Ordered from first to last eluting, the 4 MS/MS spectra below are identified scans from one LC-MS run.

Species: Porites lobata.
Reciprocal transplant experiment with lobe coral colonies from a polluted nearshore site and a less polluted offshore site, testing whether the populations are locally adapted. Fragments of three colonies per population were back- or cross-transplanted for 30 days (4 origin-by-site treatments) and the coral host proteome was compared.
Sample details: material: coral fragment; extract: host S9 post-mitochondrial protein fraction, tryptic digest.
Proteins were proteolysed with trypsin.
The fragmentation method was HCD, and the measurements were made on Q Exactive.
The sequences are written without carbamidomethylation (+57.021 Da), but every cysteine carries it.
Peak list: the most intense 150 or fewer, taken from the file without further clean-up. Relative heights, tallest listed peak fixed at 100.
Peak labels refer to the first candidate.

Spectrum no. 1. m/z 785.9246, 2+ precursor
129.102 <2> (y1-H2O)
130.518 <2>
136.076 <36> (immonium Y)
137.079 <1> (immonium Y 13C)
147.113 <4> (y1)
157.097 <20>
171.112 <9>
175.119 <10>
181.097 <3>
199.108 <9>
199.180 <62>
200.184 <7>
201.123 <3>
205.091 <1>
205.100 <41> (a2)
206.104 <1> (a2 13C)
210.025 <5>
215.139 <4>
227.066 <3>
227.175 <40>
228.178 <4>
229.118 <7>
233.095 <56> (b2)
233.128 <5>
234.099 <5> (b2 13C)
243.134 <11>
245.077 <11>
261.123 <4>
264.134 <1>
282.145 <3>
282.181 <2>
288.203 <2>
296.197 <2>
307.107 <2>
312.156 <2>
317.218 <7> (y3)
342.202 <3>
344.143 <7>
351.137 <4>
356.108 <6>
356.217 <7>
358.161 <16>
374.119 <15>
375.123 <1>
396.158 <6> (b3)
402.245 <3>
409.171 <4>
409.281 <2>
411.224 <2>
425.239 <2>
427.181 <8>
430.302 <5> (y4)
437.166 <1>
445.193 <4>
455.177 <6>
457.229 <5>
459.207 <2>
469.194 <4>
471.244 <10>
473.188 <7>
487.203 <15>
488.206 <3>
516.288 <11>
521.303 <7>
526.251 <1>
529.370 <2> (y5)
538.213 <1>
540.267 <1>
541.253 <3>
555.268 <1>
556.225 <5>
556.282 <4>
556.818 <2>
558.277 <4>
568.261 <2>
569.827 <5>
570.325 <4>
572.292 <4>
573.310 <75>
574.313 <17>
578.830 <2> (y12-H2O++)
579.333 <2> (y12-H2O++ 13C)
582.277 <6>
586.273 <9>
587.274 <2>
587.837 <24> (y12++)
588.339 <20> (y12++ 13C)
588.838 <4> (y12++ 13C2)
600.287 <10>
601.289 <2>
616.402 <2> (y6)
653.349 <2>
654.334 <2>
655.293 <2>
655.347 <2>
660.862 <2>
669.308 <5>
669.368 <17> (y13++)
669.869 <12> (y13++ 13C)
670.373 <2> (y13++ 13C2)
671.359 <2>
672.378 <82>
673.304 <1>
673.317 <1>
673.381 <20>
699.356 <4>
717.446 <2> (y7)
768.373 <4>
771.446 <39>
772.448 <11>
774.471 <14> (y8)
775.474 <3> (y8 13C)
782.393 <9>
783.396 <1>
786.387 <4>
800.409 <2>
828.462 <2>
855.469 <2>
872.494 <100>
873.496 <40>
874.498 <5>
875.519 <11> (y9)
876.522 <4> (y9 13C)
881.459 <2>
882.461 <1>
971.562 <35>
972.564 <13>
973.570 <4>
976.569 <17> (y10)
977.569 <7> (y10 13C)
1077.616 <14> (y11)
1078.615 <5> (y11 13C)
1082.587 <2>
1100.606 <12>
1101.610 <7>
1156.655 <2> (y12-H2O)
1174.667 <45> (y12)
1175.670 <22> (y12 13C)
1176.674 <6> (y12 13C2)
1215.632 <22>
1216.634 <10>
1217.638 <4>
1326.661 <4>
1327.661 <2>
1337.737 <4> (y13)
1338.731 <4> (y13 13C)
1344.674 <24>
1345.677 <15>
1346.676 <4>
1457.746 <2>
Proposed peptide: TMYPTTTGTSVLGLK at M+1 (confidence 0.90)
Theoretical neutral mass: 1568.8120 Da
Share of listed intensity explained: 28%
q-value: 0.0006
Protein: Proteasome subunit beta type-4 (PLOB_00016407, A0ABN8MPW9)
Location: 57-71
Taxon: Porites lobata
Precursor neutral mass: 1569.835 Da (M+1 peak)

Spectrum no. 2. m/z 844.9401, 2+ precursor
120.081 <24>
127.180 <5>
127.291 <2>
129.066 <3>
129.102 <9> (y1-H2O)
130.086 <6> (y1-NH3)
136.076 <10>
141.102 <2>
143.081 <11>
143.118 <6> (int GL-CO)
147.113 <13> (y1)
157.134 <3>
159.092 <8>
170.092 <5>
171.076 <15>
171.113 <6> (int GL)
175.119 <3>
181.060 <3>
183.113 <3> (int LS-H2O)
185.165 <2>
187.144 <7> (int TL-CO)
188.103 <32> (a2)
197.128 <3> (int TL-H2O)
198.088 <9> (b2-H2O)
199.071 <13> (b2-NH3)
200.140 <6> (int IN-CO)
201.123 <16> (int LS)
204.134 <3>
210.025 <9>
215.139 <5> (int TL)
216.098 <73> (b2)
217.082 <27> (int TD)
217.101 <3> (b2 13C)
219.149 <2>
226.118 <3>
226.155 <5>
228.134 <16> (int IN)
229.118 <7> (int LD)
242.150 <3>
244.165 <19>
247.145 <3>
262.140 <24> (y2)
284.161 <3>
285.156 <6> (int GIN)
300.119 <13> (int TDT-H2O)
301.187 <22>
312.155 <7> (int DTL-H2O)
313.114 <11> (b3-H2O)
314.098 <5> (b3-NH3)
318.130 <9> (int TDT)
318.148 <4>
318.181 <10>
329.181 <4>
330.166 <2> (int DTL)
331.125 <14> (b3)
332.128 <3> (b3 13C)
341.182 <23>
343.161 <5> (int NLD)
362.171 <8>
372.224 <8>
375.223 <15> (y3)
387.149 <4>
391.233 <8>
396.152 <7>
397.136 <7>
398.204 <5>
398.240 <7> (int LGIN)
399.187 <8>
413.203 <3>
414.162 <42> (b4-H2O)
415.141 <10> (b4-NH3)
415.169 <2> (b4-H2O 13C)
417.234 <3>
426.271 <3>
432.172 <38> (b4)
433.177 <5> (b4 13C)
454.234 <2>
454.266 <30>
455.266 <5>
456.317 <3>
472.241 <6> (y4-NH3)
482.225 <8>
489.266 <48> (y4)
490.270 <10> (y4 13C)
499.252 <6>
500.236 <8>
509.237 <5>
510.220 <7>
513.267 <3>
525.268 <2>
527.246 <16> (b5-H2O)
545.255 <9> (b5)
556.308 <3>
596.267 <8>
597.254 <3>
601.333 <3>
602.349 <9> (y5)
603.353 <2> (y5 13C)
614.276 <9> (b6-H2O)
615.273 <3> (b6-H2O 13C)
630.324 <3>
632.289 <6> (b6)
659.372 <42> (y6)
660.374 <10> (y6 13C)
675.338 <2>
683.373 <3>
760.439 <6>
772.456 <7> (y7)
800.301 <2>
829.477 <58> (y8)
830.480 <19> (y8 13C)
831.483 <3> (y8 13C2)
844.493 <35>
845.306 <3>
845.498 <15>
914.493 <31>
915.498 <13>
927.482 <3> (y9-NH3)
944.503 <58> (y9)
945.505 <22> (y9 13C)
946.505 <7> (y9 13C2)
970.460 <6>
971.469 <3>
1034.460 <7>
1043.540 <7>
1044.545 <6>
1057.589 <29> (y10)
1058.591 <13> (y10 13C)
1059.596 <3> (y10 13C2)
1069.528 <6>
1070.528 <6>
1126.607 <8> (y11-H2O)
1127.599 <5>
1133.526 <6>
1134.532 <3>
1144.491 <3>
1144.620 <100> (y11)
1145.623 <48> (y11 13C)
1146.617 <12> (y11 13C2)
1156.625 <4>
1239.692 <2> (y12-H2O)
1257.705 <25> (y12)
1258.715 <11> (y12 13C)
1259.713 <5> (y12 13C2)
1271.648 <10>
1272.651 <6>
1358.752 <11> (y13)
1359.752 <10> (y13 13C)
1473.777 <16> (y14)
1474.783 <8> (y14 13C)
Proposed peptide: NTDTLSLDGLGINLDK (confidence 0.99)
Theoretical neutral mass: 1687.8628 Da
Share of listed intensity explained: 67%
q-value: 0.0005
Protein: Glutathione reductase (PLOB_00003251, A0ABN8QAX1)
Location: 282-297
Taxon: Porites lobata
Precursor neutral mass: 1687.866 Da

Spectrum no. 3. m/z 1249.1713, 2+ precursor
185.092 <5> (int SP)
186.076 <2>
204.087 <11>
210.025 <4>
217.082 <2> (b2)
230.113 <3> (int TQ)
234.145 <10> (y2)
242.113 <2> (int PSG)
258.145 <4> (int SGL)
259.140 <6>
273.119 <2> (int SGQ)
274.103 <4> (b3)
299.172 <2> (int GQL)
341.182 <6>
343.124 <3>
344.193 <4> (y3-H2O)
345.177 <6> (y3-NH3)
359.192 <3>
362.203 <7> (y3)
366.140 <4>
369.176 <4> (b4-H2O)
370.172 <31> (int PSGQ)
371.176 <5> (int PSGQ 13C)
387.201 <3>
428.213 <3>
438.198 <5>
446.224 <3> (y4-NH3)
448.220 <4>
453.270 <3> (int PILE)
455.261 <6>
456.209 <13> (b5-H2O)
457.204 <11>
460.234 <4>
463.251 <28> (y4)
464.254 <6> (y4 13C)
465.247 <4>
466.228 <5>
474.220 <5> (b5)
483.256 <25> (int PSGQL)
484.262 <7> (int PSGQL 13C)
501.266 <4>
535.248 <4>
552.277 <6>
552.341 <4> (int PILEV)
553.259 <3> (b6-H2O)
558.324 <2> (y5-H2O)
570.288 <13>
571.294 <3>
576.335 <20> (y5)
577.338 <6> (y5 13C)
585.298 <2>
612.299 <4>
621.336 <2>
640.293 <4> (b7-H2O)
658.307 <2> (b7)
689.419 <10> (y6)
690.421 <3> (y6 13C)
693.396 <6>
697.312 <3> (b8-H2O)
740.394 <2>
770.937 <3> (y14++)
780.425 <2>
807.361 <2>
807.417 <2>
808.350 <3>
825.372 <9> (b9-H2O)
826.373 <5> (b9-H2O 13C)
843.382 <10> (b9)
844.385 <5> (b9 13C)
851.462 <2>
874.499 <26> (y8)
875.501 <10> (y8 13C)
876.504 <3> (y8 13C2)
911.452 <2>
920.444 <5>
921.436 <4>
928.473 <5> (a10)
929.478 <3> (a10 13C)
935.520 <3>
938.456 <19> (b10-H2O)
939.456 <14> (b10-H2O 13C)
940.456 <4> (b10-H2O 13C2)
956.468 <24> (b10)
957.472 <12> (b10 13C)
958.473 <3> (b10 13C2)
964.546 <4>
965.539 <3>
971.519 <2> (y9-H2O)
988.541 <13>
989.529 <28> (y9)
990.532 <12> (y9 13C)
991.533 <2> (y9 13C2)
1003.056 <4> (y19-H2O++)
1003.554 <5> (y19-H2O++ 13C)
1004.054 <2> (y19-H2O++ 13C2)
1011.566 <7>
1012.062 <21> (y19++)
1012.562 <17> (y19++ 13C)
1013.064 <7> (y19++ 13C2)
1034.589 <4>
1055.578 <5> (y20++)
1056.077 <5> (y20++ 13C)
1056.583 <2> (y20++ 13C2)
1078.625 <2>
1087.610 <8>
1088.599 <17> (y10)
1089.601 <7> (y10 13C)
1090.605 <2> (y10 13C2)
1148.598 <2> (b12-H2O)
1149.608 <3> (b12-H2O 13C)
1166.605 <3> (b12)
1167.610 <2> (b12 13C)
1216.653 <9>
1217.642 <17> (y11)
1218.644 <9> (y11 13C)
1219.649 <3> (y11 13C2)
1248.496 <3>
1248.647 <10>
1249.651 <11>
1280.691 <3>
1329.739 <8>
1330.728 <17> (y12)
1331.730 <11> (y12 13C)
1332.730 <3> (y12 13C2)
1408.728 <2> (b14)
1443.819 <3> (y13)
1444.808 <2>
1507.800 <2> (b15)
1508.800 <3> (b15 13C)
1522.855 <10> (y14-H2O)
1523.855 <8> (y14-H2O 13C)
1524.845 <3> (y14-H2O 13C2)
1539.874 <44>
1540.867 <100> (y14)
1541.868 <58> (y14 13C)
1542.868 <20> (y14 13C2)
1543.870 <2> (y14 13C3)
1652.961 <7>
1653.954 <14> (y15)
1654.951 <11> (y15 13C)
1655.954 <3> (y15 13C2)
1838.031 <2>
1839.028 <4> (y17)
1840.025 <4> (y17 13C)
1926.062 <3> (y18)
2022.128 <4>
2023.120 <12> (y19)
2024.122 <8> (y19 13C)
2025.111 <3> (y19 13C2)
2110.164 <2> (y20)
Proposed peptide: ESGLSPSGQLPILEVN(+0.98)GQILTQSK at M+1 (confidence 0.90)
Theoretical neutral mass: 2495.3119 Da
Share of listed intensity explained: 75%
Protein: glutathione transferase (PLOB_00030717, A0ABN8RZH2)
Location: 197-220
Taxon: Porites lobata
Precursor neutral mass: 2496.328 Da (M+1 peak)

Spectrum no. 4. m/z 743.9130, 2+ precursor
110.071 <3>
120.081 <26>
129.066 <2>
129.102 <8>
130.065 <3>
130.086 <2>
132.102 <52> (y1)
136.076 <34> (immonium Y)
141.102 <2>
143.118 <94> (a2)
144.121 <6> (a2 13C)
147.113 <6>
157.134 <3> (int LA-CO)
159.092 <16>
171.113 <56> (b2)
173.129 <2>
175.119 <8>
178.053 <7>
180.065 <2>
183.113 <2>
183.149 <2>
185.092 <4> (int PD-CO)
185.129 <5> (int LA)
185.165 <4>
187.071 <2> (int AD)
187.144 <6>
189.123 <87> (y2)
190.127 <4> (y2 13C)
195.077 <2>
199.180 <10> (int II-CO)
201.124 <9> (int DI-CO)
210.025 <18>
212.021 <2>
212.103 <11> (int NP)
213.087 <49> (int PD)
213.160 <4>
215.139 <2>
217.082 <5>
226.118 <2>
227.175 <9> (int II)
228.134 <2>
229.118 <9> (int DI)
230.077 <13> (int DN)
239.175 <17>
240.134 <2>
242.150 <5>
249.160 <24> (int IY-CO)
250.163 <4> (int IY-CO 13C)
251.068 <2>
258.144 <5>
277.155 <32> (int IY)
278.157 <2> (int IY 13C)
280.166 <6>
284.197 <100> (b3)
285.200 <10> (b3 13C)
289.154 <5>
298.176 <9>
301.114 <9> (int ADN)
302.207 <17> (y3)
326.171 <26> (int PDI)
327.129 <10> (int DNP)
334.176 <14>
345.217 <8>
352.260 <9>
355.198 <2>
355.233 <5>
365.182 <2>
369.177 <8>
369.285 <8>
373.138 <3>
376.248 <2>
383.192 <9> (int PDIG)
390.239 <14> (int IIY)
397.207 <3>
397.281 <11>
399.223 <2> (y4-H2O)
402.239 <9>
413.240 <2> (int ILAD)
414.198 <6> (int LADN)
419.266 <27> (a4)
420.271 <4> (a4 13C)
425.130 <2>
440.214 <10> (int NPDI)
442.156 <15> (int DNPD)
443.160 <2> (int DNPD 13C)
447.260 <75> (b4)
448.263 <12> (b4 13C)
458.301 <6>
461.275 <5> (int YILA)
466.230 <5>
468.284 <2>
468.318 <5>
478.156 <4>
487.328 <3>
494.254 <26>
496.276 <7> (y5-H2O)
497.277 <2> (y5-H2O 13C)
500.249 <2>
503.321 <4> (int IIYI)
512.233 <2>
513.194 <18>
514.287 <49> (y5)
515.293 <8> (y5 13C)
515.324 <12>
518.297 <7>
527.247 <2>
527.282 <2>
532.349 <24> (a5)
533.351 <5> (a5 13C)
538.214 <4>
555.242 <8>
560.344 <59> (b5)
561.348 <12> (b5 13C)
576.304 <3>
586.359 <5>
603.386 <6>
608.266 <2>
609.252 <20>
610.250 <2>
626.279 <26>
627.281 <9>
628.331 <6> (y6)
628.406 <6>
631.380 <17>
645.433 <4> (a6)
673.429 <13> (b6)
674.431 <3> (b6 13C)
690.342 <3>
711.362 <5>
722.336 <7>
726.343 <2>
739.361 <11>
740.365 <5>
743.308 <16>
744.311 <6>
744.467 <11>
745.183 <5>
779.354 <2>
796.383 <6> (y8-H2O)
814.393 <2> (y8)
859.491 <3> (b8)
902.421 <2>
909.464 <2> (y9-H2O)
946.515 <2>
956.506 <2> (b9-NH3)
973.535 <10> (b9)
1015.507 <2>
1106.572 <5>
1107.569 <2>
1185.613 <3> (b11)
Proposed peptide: GIIYILADNPDIGL (confidence 0.99)
Theoretical neutral mass: 1485.8079 Da
Share of listed intensity explained: 66%
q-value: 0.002
Protein: L-tryptophan decarboxylase PsiD-like domain-containing protein (PLOB_00030308, A0ABN8NVJ7)
Location: 362-375
Taxon: Porites lobata
Precursor neutral mass: 1485.811 Da